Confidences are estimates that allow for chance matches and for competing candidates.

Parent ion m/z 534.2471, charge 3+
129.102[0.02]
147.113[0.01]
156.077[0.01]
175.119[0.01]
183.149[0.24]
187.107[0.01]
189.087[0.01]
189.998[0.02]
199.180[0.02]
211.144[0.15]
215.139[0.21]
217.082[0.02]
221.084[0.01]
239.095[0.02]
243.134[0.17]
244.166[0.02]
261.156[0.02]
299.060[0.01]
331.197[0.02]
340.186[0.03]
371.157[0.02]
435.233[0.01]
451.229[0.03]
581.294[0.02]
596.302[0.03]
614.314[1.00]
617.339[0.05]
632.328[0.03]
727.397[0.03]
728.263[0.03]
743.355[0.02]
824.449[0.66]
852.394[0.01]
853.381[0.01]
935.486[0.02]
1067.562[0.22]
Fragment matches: 147.113 y1 +K; 261.156 y2 +N; 632.328 y5 +ELE; 743.355 y12 2+; 728.263 b6; 129.102 y1-H2O; 614.314 y5-H2O; 217.082 a2
Shortlist:
  DEM[Oxidation]HAQLQELENK (confidence 90%)
Molecular formula: C65H105N19O26S
Calculated mass: 1599.7199 Da
Share of listed intensity explained: 35%
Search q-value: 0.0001
Observed mass: 1599.719 Da
Order taken from the database: E2-Q6, L7-Q8, E9-E11

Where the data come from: The biological source of the sample is Mus musculus. The study asks which proteins interact with the deneddylase SENP8 in the mouse spermatogonial cell line GC-1. Flag-tagged SENP8 was overexpressed and pulled down with anti-Flag beads, and the pull-down was compared with a negative control pull-down by label-free LC-MS/MS. The sample: strain: GC-1 spermatogonial cell line; material: cell lysate; extract: anti-Flag immunoprecipitation, in-gel digest. Digestion: trypsin. Mass spectrometer used: Orbitrap Fusion Lumos. These are deconvoluted peaks, so an ion of higher charge, the precursor included, can appear at its 1+ m/z.